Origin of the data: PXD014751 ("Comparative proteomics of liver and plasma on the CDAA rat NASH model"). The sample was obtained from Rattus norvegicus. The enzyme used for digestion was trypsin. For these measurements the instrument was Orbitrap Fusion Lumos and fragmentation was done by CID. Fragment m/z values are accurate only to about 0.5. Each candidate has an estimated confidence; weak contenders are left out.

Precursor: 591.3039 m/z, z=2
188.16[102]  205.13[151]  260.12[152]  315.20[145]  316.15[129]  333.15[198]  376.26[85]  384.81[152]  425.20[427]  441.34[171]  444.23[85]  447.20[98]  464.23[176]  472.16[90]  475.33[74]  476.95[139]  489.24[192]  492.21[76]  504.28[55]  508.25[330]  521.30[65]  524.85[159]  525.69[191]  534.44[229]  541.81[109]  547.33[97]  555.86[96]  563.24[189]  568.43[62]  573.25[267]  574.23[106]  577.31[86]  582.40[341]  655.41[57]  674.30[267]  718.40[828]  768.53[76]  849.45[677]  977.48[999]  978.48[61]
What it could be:
1) [TMT6plex]-FMPIMQW (near certain, 99%)
Mods: a TMT 6/10/11-plex tag on the N-terminus
Chemical formula: C54[13C]4H85N10[15N]O11S2
Calculated mass: 1180.5976 Da
Bonds covered: 4 of 6
Source protein: Ubiquitin-like modifier-activating enzyme 1 (Uba1, Q5U300)
Species: Rattus norvegicus
Specificity: one end was not made by the enzyme
Order not shown by the fragments: F1-M2, P3-I4
Interpreted peaks:
205.13 → y1
315.20 → y2-H2O
333.15 → y2
447.20 → y3-NH3
464.23 → y3
508.25 → b2
577.31 → y4 or a3
582.40 → precursor-H2O++
674.30 → y5
718.40 → b4
849.45 → b5
977.48 → b6
978.48 → b6 isotope